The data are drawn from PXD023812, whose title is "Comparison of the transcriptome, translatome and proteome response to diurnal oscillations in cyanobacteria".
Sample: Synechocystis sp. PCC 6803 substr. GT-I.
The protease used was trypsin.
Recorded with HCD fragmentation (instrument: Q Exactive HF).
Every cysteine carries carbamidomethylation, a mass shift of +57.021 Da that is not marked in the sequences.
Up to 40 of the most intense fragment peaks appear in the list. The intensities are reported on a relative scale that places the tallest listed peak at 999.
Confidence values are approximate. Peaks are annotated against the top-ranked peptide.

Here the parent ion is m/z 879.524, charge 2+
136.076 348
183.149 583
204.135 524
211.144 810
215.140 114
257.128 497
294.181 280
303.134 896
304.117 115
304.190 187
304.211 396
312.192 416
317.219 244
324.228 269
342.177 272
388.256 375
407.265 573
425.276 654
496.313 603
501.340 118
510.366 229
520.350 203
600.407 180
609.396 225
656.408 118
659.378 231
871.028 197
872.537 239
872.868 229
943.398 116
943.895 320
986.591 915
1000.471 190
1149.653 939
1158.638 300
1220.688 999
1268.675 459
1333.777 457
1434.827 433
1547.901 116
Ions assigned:
136.076 immonium Y
183.149 a2
204.135 y2
211.144 b2
215.140 int. LT
294.181 int. PLT-H2O
312.192 int. PLT
317.219 y3
324.228 b3
388.256 y4
407.265 b4-H2O
425.276 b4
496.313 int. PLTLA
501.340 y5
520.350 b5-H2O
600.407 y6
609.396 b6
659.378 int. PLTLAY
986.591 y10
1149.653 y11
1158.638 b11
1220.688 y12
1333.777 y13
1434.827 y14
1547.901 y15
Peptide candidates:
1. IPLTLAYGTLDVLALGK: confident, 99%
Mods: none
Calculated mass: 1757.0339 Da
Bonds covered: 11 of 16
Protein: Sll0513 protein (sll0513, Q55474)